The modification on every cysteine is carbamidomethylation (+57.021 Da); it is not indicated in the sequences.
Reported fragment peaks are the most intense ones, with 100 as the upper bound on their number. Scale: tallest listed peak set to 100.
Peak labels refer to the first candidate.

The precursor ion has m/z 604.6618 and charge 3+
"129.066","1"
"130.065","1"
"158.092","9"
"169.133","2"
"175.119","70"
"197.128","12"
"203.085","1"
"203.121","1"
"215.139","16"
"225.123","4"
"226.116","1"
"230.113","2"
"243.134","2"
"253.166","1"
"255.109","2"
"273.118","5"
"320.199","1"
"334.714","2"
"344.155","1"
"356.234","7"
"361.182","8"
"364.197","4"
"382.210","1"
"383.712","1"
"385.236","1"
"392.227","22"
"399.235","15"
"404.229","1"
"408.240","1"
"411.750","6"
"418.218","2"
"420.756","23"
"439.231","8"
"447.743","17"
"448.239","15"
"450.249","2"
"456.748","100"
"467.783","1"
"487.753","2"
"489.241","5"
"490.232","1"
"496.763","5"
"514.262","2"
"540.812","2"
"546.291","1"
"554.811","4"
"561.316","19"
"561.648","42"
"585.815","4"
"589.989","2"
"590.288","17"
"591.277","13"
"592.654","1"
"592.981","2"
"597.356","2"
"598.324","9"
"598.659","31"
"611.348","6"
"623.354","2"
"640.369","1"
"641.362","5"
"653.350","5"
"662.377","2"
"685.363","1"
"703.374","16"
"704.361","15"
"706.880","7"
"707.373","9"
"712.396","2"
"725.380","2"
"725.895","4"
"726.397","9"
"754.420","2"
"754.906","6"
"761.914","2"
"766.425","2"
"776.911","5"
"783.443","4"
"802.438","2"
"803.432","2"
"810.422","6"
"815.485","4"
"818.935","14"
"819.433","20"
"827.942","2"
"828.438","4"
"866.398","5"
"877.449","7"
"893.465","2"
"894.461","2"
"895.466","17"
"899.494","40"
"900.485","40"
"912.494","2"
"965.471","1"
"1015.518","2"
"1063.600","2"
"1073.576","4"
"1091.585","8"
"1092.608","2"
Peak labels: {"y1 +R": 175.119, "y3 +AD": 361.182, "y4 +Q": 489.241, "y5 +T": 590.288, "y6 +I": 703.374, "y7 +V": 802.438, "y8 +P": 899.494, "y8++": 450.249, "y10++ +RD": 585.815, "y12++ +LE": 706.880, "y14+++ +IR": 561.316, "b2 +EI": 243.134, "b3 +R": 399.235, "b5 +LE": 641.362, "b7 +RD": 912.494, "b7++": 456.748, "b9++ +PV": 554.811, "b10++ +I": 611.348, "b14++": 818.935, "y1-NH3": 158.092, "y2-NH3": 273.118, "y3-NH3": 344.155, "y6-H2O": 685.363, "b2-H2O": 225.123, "b3-NH3": 382.210, "b5-H2O": 623.354, "b7-NH3": 895.466, "b7-H2O++": 447.743, "b7-NH3++": 448.239, "b8-NH3++": 496.763, "b9-NH3": 1091.585, "b9-NH3++": 546.291, "b14-NH3++": 810.422, "a2": 215.139, "precursor-H2O+++": 598.324, "precursor-NH3+++": 598.659, "PV-CO internal": 169.133, "PV internal": 197.128, "TQ internal": 230.113, "LERD internal": 514.262, "y14+++ 13C": 561.648, "b14++ 13C": 819.433}
Candidate sequences: {"EIRLERDPVITQADR as its M+1 isotope": 0.80, "EIRLERDPVITQ[Deamidated]ADR": 0.05}
Deamidation and a 13C precursor both add about 1 Da.
Protein's organism: Caulobacter vibrioides

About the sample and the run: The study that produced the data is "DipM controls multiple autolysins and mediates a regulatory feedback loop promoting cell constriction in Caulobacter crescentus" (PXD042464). Source species: Caulobacter vibrioides. Experimental condition: strain: NA1000 derivative; material: cells; extract: anti-FLAG co-immunoprecipitation after formaldehyde crosslinking. Protein digestion was performed with trypsin. For these measurements the instrument was Q Exactive Plus and fragmentation was done by HCD.